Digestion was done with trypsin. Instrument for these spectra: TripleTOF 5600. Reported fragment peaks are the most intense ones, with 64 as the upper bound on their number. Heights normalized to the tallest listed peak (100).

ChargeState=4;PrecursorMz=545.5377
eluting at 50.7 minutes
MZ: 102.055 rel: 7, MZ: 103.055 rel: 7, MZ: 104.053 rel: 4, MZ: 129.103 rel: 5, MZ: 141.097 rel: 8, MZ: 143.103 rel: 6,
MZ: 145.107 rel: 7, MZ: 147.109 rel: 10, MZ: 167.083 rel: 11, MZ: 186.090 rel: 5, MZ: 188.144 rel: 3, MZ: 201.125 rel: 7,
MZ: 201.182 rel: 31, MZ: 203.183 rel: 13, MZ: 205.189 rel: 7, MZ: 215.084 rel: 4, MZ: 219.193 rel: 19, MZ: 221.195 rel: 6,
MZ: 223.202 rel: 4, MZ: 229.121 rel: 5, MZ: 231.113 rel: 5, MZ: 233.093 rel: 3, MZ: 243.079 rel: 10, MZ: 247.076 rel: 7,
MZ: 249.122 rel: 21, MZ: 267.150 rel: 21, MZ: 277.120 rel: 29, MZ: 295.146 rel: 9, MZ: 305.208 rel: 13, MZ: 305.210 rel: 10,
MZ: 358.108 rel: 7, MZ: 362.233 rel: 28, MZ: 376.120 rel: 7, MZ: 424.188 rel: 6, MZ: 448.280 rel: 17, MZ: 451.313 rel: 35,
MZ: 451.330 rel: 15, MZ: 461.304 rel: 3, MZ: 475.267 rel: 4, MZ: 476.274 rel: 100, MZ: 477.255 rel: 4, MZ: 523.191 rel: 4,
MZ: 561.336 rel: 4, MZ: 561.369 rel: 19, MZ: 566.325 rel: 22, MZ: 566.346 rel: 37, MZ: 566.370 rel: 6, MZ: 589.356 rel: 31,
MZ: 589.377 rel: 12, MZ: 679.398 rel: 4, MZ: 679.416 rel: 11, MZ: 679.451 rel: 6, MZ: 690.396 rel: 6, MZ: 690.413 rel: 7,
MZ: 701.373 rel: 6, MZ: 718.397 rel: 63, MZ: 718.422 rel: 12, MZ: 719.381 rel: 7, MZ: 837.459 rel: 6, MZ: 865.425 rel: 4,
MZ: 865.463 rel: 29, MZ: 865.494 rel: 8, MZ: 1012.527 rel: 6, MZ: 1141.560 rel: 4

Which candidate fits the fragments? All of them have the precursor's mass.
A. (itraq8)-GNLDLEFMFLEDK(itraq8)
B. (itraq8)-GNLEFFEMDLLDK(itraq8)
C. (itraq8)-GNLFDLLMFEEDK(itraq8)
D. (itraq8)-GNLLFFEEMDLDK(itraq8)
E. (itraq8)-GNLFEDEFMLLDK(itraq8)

B, peptide (itraq8)-GNLEFFEMDLLDK(itraq8). Series b and y, matched ions: 5 for A, 9 for B, 5 for C, 6 for D and 7 for E.

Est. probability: 0.99
Fragment matches:
mz,ion
451.313,y1
566.346,y2
679.416,y3
362.233,b1
476.274,b2
589.356,b3
718.397,b4
865.463,b5
1012.527,b6
1141.560,b7
701.373,b4-NH3
448.280,a2
561.369,a3
102.055,imm E
104.053,imm M
305.210,intact tag